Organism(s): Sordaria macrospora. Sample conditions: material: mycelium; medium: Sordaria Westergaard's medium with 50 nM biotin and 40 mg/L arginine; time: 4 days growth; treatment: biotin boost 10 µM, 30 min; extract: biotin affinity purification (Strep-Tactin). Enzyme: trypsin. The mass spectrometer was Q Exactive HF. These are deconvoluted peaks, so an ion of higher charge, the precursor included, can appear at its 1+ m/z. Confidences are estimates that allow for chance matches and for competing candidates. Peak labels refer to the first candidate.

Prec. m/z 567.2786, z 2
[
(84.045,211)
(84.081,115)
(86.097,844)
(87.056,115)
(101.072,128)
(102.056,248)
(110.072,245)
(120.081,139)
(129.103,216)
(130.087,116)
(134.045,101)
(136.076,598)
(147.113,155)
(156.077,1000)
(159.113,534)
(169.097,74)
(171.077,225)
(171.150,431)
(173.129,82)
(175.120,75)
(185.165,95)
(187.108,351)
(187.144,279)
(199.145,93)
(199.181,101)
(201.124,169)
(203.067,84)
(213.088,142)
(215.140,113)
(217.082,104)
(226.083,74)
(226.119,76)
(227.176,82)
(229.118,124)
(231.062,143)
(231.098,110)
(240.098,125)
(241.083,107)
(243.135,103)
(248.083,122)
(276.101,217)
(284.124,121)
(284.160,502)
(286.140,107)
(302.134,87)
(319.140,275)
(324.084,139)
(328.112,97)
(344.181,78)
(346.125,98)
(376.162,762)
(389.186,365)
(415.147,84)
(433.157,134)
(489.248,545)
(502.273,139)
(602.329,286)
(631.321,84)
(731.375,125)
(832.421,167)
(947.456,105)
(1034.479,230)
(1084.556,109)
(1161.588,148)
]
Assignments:
- y1 +H, 156.077
- y2 +Y, 319.140
- y3 +G, 376.162
- y4 +I, 489.248
- y5 +I, 602.329
- y6 +E, 731.375
- y7 +T, 832.421
- y8 +D, 947.456
- y9 +S, 1034.479
- b2 +VS, 187.108
- b3 +D, 302.134
- b2-H2O, 169.097
- b3-H2O, 284.124
- a2, 159.113
- II-CO internal, 199.181
- SD internal, 203.067
- TE-H2O internal, 213.088
- EI-CO internal, 215.140
- DT internal, 217.082
- II internal, 227.176
- TE internal, 231.098
- EI internal, 243.135
- DTE-H2O internal, 328.112
- TEI internal, 344.181
- DTE internal, 346.125
- SDTE internal, 433.157
- Imm-E-H2O, 84.045
- Imm-L/I, 86.097
- Imm-E, 102.056
- Imm-H, 110.072
- Imm-Y, 136.076
Candidate sequences:
1) VSDTEIIGYH (0.99)
Modifications: none
Molecular formula: C50H76N12O18
Calculated monoisotopic mass: 1132.5401 Da
Error: +2.3 ppm
Backbone bonds with an ion: 9 of 9
Measured neutral mass: 1132.543 Da
Specificity: one end was not made by the enzyme
Residues whose order the peaks leave open: none